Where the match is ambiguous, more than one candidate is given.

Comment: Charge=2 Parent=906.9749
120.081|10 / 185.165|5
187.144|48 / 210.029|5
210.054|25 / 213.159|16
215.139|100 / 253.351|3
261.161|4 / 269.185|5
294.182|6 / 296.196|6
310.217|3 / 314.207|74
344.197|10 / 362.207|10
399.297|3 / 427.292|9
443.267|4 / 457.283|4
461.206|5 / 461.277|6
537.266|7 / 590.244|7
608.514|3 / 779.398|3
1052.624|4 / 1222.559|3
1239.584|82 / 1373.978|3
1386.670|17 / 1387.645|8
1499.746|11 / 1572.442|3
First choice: TLVLFPSFEELNEFK (prob. 99%)
Formula: C87H129N17O25 | Calculated monoisotopic mass: 1811.9346 Da | Intensity explained: 82% | Protein: Probable ATP-dependent helicase YpvA (ypvA, P50831) | Position in protein: 492-506 | Protein's organism: Bacillus subtilis | Measured neutral mass: 1811.935 Da | Stretches of unproven order: T1-L2, P6-E9, E10-L11, N12-E13, F14-K15
Peak labels:
m/z 120.081: immonium F
m/z 185.165: int(LV-CO)
m/z 187.144: a2
m/z 213.159: int(LV)
m/z 215.139: b2
m/z 261.161: int(LF)
m/z 294.182: y2
m/z 296.196: b3-H2O
m/z 314.207: b3
m/z 399.297: a4
m/z 427.292: b4
m/z 457.283: int(VLFP)
m/z 461.206: int(PSFE)
m/z 537.266: y4
m/z 590.244: int(PSFEE)
m/z 779.398: y6
m/z 1222.559: y10-NH3
m/z 1239.584: y10
m/z 1386.670: y11
m/z 1499.746: y12

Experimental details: Taxon: Bacillus subtilis subsp. subtilis str. 168. Sample conditions: strain: 168. Proteolysis was carried out with trypsin. Analysis was carried out on Q Exactive.